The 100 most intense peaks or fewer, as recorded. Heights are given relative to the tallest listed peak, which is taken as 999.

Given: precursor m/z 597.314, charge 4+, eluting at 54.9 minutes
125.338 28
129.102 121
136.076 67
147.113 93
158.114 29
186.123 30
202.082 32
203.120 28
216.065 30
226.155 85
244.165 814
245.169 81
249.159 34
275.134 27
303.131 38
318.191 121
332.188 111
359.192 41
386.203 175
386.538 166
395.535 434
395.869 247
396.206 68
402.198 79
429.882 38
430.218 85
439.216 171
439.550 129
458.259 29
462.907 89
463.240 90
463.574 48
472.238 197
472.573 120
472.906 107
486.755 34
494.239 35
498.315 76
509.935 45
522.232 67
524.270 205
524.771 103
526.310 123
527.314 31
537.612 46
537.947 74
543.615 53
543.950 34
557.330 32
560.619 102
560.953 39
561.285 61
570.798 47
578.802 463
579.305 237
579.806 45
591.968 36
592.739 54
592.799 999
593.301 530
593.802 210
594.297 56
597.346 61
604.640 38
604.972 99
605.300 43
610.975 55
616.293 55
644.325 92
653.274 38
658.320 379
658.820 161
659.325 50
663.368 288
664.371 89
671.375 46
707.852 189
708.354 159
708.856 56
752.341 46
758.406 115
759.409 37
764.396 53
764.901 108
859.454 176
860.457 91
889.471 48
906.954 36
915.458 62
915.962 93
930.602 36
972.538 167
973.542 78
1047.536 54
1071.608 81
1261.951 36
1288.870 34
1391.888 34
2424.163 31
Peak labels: y1 = 147.113 | y2 = 244.165 | y3 = 359.192 | y4 = 458.259 | y5 = 557.330 | y6 = 671.375 | y7 = 758.406 | y8 = 859.454 | y9 = 972.538 | y10 = 1071.608 | b4 = 526.310 | b5 = 663.368 | b5++ = 332.188 | b7 = 889.471 | b9 = 1047.536 | b9++ = 524.270 | b10++ = 592.799 | b10+++ = 395.535 | b11++ = 658.320 | b11+++ = 439.216 | b12++ = 707.852 | b12+++ = 472.238 | b13++ = 764.396 | b13+++ = 509.935 | b14+++ = 543.615 | b16++ = 915.458 | y1-H2O = 129.102 | y2-H2O = 226.155 | b8-H2O++ = 486.755 | b16-NH3++ = 906.954 | a4 = 498.315 | int(SN) = 202.082 | int(TSN) = 303.131 | int(TSNV) = 402.198 | int(PETGH) = 522.232 | int(PETGHM) = 653.274 | y2 isotope = 245.169 | b10+++ isotope = 395.869 | b10+++ 2nd isotope = 396.206 | b11+++ isotope = 439.550 | b12+++ isotope = 472.573 | b12+++ 2nd isotope = 472.906 | b9++ isotope = 524.771 | b4 isotope = 527.314 | b14+++ isotope = 543.950 | b10++ isotope = 593.301 | b10++ 2nd isotope = 593.802 | b11++ isotope = 658.820 | b11++ 2nd isotope = 659.325 | b5 isotope = 664.371 | b12++ isotope = 708.354 | b12++ 2nd isotope = 708.856 | y7 isotope = 759.409 | y8 isotope = 860.457 | b16++ isotope = 915.962 | y9 isotope = 973.542
ID: [Carbamidomethyl]-RAQLHPETGHMVITSNVVDPK (0.40)

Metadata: The analysed material came from Trichoplusia ni. Sample details: strain: High Five cells; material: purified recombinant human UBR4/KCMF1/CALM1 complex with copurified insect proteins; extract: HisTrap affinity and size-exclusion purification. Enzymatic digestion was performed using trypsin. Instrument: Orbitrap Exploris 480; fragmentation: HCD.